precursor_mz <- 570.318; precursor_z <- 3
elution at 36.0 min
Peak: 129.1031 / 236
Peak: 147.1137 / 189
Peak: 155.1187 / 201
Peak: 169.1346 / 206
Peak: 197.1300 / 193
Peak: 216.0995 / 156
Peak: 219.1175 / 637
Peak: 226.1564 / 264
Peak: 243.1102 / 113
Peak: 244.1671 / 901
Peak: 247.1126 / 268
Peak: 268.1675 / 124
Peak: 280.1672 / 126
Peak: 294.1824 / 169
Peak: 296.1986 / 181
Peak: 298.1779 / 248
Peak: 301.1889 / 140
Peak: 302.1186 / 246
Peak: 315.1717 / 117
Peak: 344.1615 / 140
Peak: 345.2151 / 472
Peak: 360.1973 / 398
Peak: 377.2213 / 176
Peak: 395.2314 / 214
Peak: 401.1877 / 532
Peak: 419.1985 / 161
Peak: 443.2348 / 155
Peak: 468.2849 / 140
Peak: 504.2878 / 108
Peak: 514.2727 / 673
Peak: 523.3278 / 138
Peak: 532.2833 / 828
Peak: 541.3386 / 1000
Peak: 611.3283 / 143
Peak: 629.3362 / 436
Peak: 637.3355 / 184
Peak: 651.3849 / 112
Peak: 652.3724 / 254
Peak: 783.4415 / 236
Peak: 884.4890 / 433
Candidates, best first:
1. M[Oxidation]VITAPPVTNQPVTPK, probability 0.99
Modifications: oxidation on M1
Chemical formula: C76H129N19O23S
Monoisotopic mass: 1707.9229 Da
Intensity explained: 85%
Cleavages seen: 10 of 15
Organism: Homo sapiens
Neutral mass: 1707.932 Da
Order not shown by the fragments: M1-V2, T4-A5, P7-V8, N10-Q11, P12-V13
Fragment annotation: y1-H2O+ (129.1031), y1+ (147.1137), internal-PV-CO (169.1346), internal-PV (197.1300), internal-TN (216.0995), a2+ (219.1175), y2-H2O+ (226.1564), internal-NQ (243.1102), y2+ (244.1671), b2+ (247.1126), internal-PVT-H2O (280.1672), internal-PPV (294.1824), b3-CH4SO+ (296.1986), internal-PVT (298.1779), internal-TNQ (344.1615), y3+ (345.2151), b3+ (360.1973), internal-PPVT (395.2314), b4-H2O+ (443.2348), b5-CH4SO+ (468.2849), a5+ (504.2878), b5-H2O+ (514.2727), y5-H2O+ (523.3278), b5+ (532.2833), y5+ (541.3386), b6-H2O+ (611.3283), b6+ (629.3362), internal-PPVTNQ (637.3355), y6-H2O+ (651.3849), y6-NH3+ (652.3724), y7+ (783.4415), y8+ (884.4890)

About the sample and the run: In terms of species, the sample is from Homo sapiens. Digest: trypsin. These are HCD spectra.